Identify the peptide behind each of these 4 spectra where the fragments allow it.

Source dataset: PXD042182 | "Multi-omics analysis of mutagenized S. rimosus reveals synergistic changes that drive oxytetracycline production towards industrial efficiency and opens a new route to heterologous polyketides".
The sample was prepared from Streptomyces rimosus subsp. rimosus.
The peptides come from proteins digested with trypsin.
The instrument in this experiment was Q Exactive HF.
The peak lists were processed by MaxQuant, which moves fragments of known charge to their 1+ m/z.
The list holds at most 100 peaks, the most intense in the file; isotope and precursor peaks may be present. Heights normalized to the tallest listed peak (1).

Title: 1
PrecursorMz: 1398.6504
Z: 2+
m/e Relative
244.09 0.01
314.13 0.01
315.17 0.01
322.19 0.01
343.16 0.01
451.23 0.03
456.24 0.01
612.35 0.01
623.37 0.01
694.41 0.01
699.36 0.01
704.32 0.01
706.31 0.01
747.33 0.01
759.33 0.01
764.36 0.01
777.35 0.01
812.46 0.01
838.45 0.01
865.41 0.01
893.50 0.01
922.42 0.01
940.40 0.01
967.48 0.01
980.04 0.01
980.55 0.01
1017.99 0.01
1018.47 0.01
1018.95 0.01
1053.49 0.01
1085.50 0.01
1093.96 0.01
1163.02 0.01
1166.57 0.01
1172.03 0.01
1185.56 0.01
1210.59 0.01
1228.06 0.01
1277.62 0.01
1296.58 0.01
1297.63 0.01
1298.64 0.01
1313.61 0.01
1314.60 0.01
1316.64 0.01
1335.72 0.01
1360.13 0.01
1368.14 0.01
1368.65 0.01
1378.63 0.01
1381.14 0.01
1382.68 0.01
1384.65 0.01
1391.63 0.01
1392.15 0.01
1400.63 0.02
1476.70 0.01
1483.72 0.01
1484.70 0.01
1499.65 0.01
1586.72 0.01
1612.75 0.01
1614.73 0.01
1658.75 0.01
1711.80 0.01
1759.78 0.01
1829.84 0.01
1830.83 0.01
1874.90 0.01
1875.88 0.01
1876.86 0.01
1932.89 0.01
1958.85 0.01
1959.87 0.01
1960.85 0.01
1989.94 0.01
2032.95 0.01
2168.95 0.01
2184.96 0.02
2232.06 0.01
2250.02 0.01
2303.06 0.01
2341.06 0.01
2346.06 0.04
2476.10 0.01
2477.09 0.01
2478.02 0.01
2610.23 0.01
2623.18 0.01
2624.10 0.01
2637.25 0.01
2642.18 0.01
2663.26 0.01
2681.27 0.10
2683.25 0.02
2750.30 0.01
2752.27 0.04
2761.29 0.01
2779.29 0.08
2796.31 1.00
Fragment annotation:
mz,ion
2796.31,p
2681.27,y25
2346.06,b23
451.23,y3
2184.96,y20
322.19,y2
2032.95,b20
612.35,b6
1612.75,b16
967.48,b9
838.45,b8
764.36,y6
1085.50,y9
2663.26,y25-H2O
747.33,y6-NH3
922.42,y8
2610.23,y24
1711.80,b17
1483.72,b15
244.09,b3
2341.06,y21
343.16,b4
1313.61,y11
1874.90,b18
865.41,y7
1958.85,y18
315.17,a4
1297.63,b13
1296.58,y11-NH3
456.24,b5
Peptide: DAGVLRPEEATASGEEVYGTPTDEFR [toss-up, 60%]

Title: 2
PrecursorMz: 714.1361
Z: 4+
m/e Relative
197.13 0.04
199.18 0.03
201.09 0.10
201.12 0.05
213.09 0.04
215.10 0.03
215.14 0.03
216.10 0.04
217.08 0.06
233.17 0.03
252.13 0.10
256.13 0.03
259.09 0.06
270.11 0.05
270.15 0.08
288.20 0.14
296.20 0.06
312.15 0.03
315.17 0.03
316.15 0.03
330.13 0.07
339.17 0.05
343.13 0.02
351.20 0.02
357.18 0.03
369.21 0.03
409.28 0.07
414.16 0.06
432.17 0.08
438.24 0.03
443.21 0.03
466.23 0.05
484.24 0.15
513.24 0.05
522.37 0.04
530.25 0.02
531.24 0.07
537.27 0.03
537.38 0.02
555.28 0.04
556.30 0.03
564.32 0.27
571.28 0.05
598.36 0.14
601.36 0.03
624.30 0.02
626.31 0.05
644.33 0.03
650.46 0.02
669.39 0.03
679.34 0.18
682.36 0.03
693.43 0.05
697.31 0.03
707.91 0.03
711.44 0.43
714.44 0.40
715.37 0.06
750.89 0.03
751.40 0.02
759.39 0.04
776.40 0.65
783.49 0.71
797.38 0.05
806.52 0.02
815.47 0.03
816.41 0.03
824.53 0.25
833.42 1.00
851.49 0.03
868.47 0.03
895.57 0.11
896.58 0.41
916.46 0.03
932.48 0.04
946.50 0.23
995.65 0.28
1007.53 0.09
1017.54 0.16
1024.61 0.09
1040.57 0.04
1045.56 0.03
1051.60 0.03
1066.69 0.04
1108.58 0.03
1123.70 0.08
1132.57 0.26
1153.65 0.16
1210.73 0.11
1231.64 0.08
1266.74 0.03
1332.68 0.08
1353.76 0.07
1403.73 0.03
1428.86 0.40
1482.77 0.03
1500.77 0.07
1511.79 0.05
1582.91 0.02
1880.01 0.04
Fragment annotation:
mz,ion
833.42,y7
776.40,y6
711.44,b7
564.32,y4
1132.57,y10
824.53,b8
946.50,y8
679.34,y5
1017.54,y9
1153.65,b11
484.24,internal-PATVD
598.36,b6
288.20,y2
895.57,b9
201.09,internal-AE
252.13,internal-PAT-H2O
1024.61,b10
1231.64,y11
1332.68,y12
270.15,internal-PAT
330.13,internal-AEE
1500.77,y14
1353.76,b13
409.28,internal-PVVL
259.09,internal-EE
296.20,internal-PVV
201.12,internal-LS
270.11,internal-GPD
693.43,b7-H2O
197.13,internal-PV
213.09,internal-PD
555.28,internal-PATVDA
522.37,internal-PVVLI
443.21,internal-IAEE
1482.77,y14-H2O
1266.74,b12
316.15,internal-TVD
369.21,internal-LSPA
357.18,internal-SPAT
1403.73,y13
256.13,internal-SPA
215.10,internal-VD
750.89,y14²⁺
751.40,y14²⁺ M+1
806.52,b8-H2O
Peptide: SSKPVVLIAEELSPATVDALGPDFEIR [near certain, 99%]

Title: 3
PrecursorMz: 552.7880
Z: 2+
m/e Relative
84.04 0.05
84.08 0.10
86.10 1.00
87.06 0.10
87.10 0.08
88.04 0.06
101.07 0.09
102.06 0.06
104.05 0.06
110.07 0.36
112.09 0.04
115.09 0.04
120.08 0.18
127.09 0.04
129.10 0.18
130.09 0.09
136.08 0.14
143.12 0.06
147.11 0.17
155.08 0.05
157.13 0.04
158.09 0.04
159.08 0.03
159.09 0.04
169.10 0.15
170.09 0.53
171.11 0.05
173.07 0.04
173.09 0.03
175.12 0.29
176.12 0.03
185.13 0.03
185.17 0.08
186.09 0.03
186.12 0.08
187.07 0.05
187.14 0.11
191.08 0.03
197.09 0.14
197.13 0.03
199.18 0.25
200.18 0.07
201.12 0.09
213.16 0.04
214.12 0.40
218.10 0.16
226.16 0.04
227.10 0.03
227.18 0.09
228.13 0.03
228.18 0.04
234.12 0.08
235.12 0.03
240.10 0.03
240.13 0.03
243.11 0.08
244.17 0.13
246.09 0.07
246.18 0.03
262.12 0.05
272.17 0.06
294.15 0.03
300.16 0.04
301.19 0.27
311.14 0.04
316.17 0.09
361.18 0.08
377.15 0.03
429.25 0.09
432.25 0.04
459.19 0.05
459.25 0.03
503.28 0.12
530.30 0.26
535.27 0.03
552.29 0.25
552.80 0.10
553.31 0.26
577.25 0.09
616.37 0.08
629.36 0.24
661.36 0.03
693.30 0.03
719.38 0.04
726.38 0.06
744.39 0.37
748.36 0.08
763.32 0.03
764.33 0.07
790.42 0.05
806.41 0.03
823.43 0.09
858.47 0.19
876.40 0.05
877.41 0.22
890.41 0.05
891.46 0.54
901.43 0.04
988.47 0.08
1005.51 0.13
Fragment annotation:
mz,ion
891.46,y8
214.12,b2
744.39,y7
301.19,y3
530.30,y5
629.36,y6
129.10,y1-H2O
120.08,immonium F
147.11,y1
197.09,b2-NH3
244.17,y2
1005.51,y9
84.08,immonium K-NH3
87.06,immonium N
101.07,immonium Q
130.09,y1-NH3
429.25,y4
186.12,a2
988.47,y9-NH3
361.18,b3
726.38,y7-H2O
88.04,immonium D
459.19,b4-NH3
84.04,immonium Q-NH3
226.16,y2-H2O
377.15,internal-NFD
Peptide: VNFDVTQGPK [near certain, 99%]

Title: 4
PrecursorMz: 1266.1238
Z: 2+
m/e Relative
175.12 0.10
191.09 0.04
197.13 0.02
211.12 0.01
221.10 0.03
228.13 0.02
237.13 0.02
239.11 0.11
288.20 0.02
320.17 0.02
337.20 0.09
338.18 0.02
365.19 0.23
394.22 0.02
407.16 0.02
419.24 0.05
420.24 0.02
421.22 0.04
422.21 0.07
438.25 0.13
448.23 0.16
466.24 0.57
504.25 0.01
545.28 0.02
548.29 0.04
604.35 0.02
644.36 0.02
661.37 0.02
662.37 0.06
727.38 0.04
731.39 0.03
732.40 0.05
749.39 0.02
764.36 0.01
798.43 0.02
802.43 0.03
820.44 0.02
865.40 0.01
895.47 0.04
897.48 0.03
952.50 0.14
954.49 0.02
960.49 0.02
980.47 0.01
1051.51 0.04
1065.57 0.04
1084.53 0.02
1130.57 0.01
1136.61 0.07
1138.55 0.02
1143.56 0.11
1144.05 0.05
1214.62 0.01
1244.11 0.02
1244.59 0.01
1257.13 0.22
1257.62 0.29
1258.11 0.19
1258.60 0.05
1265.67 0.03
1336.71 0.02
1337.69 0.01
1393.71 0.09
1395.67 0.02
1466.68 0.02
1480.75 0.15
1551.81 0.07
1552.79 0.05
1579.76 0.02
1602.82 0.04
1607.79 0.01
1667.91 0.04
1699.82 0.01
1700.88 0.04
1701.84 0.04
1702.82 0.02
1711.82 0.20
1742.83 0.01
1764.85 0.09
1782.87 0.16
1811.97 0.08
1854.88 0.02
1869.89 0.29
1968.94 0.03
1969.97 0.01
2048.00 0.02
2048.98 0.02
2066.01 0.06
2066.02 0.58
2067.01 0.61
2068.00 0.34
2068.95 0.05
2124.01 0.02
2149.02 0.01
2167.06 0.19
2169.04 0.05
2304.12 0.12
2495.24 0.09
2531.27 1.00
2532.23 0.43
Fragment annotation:
mz,ion
466.24,b5
1869.89,y18
1257.62,p-H2O²⁺ M+1
365.19,b4
1257.13,p-H2O²⁺
1711.82,y16
1258.11,p-H2O²⁺ M+2
2167.06,y21
448.23,b5-H2O
1782.87,y17
1480.75,y14
952.50,y8
438.25,a5
2304.12,y22
239.11,internal-HT
1143.56,y22-H2O²⁺
175.12,y1
1764.85,y17-H2O
1393.71,y13
337.20,a4
1136.61,y10
1551.81,y15
2066.01,y20
662.37,b7
419.24,y3
732.40,y6
548.29,y4
1065.57,y9
1051.51,b11
895.47,y7
802.43,b9-H2O
1968.94,y19
221.10,internal-HT-H2O
731.39,b8-H2O
644.36,b7-H2O
197.13,internal-PV
338.18,internal-VHT
661.37,y5
1138.55,b12
545.28,b6-H2O
749.39,b8
2048.00,y20-H2O
320.17,internal-VHT-H2O
820.44,b9
1336.71,y12
288.20,y2
228.13,b3
237.13,internal-VH
1466.68,b16
1579.76,b17
980.47,b10
2149.02,y21-H2O
211.12,internal-HT-CO
Peptide: AGVHTPVSAC[+57.0215]ASGAEAIGYAIEMIR [near certain, 99%]